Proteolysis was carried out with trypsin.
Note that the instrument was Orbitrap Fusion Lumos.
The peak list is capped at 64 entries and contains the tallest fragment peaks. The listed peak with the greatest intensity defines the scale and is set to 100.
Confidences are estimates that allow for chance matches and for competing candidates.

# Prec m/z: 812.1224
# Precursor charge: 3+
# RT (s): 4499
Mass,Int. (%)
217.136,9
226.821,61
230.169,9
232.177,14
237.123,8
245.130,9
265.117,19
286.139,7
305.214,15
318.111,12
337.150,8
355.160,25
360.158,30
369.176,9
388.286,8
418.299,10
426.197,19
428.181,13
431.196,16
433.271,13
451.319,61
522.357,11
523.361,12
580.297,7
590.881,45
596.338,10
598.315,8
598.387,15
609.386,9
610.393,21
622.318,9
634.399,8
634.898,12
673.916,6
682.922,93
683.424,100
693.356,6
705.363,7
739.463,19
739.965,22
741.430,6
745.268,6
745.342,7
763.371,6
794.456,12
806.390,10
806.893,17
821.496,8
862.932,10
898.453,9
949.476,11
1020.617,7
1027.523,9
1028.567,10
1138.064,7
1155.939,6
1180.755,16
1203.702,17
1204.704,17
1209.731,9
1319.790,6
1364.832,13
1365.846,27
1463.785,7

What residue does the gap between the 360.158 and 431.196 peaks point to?
The residue matching the gap of 71.038 is alanine (A), residue mass 71.037.

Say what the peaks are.
a2+ at 217.136, b2+ at 245.130, int. DAV at 286.139, cleaved tag at 305.214, int. MDA at 318.111, b3+ at 360.158, int. TYY at 428.181, b4+ at 431.196, y1+ at 451.319, y5++ at 590.881, y6++ at 634.399, y6++ M+1 at 634.898, y7-H2O++ at 673.916, y7++ at 682.922, y7++ M+1 at 683.424, y8++ at 739.463, y8++ M+1 at 739.965, y5+ at 1180.755, y7+ at 1364.832

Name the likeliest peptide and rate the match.
LMDAVTYYLPSPAEK[+304.2071]K[+304.2071], probability 99%

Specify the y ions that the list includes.
y1, y5, y6, y7 and y8.

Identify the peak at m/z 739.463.
The peak at m/z 739.463 is y8++: the last 8 residues (LPSPAEKK), charge 2+.

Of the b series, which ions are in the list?
b2, b3 and b4.